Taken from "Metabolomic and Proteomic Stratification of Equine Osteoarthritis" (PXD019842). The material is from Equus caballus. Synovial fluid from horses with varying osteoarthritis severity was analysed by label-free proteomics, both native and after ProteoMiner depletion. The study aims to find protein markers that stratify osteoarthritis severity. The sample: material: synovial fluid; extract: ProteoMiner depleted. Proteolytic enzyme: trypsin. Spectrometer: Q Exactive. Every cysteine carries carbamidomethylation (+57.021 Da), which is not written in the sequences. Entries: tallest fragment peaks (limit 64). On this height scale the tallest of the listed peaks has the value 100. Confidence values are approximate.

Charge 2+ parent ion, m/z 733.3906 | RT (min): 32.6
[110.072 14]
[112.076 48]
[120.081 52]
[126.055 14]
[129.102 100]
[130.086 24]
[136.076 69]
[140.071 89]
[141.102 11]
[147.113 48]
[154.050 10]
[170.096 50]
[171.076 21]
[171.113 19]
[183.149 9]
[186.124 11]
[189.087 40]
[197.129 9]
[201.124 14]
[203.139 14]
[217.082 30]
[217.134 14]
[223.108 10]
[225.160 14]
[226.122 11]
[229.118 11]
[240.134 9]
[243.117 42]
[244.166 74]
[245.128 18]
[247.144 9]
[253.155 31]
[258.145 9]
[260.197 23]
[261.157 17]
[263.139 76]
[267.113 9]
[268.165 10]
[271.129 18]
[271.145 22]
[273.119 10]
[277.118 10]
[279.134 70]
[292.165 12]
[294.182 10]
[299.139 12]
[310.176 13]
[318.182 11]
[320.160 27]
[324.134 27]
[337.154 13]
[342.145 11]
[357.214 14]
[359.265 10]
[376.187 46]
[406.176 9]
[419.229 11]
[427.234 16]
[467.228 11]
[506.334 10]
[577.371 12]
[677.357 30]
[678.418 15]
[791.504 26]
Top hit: SEGNTWLTAFVLK (prob. 0.99)
Modified residues: none; Calculated monoisotopic mass: 1464.7613 Da; Precursor error: +3.7 ppm; Share of listed intensity explained: 25%; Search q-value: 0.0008; Observed mass: 1464.767 Da
Annotation: 120.081 (immonium F), 129.102 (y_1-H2O), 130.086 (y_1-NH3), 147.113 (y_1), 189.087 (a_2), 217.082 (b_2), 260.197 (y_2), 359.265 (y_3), 506.334 (y_4), 577.371 (y_5), 678.418 (y_6), 791.504 (y_7)